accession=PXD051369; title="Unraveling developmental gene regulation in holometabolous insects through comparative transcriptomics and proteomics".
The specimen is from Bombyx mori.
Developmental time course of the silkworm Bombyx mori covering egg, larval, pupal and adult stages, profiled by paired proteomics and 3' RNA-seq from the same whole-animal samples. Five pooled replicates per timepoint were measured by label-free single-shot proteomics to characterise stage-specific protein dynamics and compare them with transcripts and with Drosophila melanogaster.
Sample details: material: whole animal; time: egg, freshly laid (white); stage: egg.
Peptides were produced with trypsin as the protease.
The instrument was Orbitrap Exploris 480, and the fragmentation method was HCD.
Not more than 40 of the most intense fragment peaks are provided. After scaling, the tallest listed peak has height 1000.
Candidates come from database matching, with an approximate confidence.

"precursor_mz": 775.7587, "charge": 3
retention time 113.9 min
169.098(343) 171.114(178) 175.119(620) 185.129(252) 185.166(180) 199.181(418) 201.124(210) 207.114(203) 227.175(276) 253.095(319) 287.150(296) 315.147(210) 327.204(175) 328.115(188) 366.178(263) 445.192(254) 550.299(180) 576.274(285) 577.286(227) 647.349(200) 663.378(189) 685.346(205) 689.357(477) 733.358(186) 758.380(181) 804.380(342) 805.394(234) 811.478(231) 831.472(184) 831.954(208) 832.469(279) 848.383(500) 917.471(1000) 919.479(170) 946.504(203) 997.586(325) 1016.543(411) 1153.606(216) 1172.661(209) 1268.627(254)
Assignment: IALHDLPAIIDHVLDISGQER
How sure: firm
Formula: C103H169N29O32
Calculated mass: 2324.2488 Da
Precursor mass error: +2.3 ppm
Bond coverage: 12 of 20
From protein: Egg-specific protein (693022, Q17219)
Protein's organism: Bombyx mori
Measured neutral mass: 2324.254 Da
Order not fixed by the main ion series: I1-A2, L3-D5, P7-A8, S17-E20
Ion assignments: 175.12 y1+, 576.27 y5+, 689.36 y6+, 804.38 y7+, 917.47 y8+, 1016.54 y9+, 1153.61 y10+, 1268.63 y11+, 831.95 y15++, 185.13 b2+, 550.30 b5+, 663.38 b6+, 831.47 b8+, 1172.66 b11+, 169.10 int(PA), 199.18 int(II-CO), 201.12 int(IS), 227.18 int(II), 253.10 int(HD), 366.18 int(LHD), 647.35 int(PAIIDH)